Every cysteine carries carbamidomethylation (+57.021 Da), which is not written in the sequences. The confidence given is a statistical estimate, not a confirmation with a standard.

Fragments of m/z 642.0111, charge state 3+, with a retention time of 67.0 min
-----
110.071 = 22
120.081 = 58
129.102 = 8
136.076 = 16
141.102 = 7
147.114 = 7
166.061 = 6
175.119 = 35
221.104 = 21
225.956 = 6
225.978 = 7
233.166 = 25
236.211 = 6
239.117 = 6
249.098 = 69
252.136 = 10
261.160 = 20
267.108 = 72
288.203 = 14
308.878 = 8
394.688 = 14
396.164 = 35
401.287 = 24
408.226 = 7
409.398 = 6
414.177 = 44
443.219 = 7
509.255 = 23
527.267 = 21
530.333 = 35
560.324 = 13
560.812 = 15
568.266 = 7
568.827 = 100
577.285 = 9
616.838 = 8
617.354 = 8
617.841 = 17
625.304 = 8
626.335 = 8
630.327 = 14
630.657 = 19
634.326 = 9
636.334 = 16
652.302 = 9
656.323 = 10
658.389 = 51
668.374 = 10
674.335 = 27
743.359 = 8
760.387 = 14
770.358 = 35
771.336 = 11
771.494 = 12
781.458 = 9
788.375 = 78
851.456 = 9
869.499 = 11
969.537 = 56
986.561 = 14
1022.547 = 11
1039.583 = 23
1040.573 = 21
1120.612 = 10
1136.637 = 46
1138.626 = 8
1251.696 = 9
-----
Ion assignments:
ion	m/z
y1 +R	175.119
y2 +I	288.203
y3 +I	401.287
y4 +E	530.333
y5 +Q	658.389
y9	1039.583
y10 +P	1136.637
y10²⁺	568.827
b2 +EH	267.108
b3 +F	414.177
b4 +L	527.267
b5 +F	674.335
b6 +N	788.375
b6²⁺	394.688
b7²⁺ +P	443.219
b10²⁺ +AT(-h2o)N	577.285
y9-NH3	1022.547
y11-H2O²⁺	616.838
b2-H2O	249.098
b3-H2O	396.164
b4-H2O	509.255
b5-H2O	656.323
b6-H2O	770.358
b6-NH3	771.336
b10-H2O²⁺	568.266
b11-NH3²⁺	625.304
a2	239.117
precursor-NH3³⁺	636.334
int. FL-CO	233.166
int. PAT(-h2o)	252.136
int. FL	261.160
int. FLF	408.226
Imm-H	110.071
Imm-F	120.081
Candidate peptides:
1. EHFLFNPAT(-h2o)NLQEIIR	tentative, 40%
Measured neutral mass: 1923.011 Da

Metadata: Organism of origin: Scophthalmus maximus. The sample: material: liver lipid droplets; time: 48 hours post-injection; treatment: PBS injection (control). Cleavage enzyme: trypsin. MS/MS on Q Exactive HF, fragmentation by HCD.